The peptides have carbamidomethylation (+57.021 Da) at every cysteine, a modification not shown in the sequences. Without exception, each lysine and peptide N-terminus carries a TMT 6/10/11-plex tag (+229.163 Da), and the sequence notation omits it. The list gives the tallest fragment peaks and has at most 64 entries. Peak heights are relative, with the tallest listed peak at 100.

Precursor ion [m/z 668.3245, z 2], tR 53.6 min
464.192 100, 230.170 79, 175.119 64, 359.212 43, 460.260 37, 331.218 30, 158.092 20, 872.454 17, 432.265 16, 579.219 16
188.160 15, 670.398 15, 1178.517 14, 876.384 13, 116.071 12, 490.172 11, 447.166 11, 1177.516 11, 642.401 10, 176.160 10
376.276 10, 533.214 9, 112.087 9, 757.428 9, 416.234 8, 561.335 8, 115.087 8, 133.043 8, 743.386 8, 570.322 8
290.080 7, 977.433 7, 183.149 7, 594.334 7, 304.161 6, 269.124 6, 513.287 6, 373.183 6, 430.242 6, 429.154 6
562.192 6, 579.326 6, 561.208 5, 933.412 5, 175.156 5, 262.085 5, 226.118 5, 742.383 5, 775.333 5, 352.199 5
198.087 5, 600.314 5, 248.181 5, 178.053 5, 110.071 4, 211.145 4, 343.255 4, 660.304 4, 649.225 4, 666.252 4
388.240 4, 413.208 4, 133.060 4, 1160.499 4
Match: ETPLSN[Deamidated]CER (confidence 0.99)
Mods: deamidation on N6
Calculated monoisotopic mass: 1334.6339 Da
Mass error: +0.4 ppm
Intensity explained: 69%
Bonds covered: 7 of 8
Source protein: Exosome complex component RRP45 (EXOSC9, Q06265)
Location: 3-11
Organism: Homo sapiens
Order not shown by the fragments: P3-L4
What each peak is: 175.119 (y1), 304.161 (y2), 464.192 (y3), 579.219 (y4), 666.252 (y5), 876.384 (y7), 977.433 (y8), 359.212 (b1), 460.260 (b2), 670.398 (b4), 757.428 (b5), 872.454 (b6), 158.092 (y1-NH3), 447.166 (y3-NH3), 561.208 (y4-H2O), 562.192 (y4-NH3), 649.225 (y5-NH3), 331.218 (a1), 432.265 (a2), 642.401 (a4), 183.149 (PL-CO internal), 211.145 (PL internal), 262.085 (CE-CO internal), 290.080 (CE internal), 112.087 (immonium R-NH3), 133.043 (immonium C(cam)), 230.170 (cleaved tag)

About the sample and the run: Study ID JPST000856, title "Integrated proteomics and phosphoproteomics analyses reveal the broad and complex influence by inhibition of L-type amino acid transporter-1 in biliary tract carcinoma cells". The biological material was derived from Homo sapiens. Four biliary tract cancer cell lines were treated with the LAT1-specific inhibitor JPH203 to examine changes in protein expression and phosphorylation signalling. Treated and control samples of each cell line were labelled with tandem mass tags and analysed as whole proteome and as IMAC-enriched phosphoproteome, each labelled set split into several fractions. Recorded for this sample: strain: KKU-213; material: biliary tract cancer cells; extract: whole proteome. Proteins were digested with trypsin. Acquisition instrument: Q Exactive.